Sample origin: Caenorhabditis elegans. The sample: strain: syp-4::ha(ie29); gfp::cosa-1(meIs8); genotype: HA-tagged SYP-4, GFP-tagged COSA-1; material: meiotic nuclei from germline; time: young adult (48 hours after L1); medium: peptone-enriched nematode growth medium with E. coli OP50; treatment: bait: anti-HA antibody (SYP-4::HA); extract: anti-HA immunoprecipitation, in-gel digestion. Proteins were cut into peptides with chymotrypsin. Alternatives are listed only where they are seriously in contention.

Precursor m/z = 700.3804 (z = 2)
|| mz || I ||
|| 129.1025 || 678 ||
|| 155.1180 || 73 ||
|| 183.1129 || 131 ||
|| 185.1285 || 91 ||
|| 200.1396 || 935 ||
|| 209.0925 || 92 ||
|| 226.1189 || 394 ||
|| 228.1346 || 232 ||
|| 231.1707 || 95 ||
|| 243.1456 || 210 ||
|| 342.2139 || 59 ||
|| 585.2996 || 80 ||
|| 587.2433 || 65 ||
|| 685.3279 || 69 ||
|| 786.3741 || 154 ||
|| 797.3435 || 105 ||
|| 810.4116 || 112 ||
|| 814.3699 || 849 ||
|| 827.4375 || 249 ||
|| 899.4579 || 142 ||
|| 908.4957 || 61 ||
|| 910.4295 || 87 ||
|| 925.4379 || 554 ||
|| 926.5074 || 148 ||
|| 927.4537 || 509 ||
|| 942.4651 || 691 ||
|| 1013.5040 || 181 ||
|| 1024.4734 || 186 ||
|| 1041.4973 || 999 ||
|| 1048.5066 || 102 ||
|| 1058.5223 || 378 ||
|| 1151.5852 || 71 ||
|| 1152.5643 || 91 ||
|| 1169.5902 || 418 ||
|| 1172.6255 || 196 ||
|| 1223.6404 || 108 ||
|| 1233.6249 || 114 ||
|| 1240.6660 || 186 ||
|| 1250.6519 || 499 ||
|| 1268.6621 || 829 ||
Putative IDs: {"NIDGREEINKVL": 0.98}
Modified residues: none
Monoisotopic mass: 1398.7467 Da
Error: -0.3 ppm
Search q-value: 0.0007
Protein's organism: Caenorhabditis elegans
Fragment matches:
* 200.14 = a2
* 228.13 = b2
* 231.17 = y2
* 243.15 = internal-NK
* 342.21 = internal-NKV
* 585.30 = b10(2+)
* 685.33 = b6
* 786.37 = a7
* 797.34 = b7-NH3
* 814.37 = b7
* 899.46 = a8
* 910.43 = b8-NH3
* 927.45 = b8
* 1013.50 = a9
* 1024.47 = b9-NH3
* 1041.50 = b9
* 1151.59 = b10-H2O
* 1152.56 = b10-NH3
* 1169.59 = b10
* 1172.63 = y10
* 1240.67 = a11
* 1250.65 = b11-H2O
* 1268.66 = b11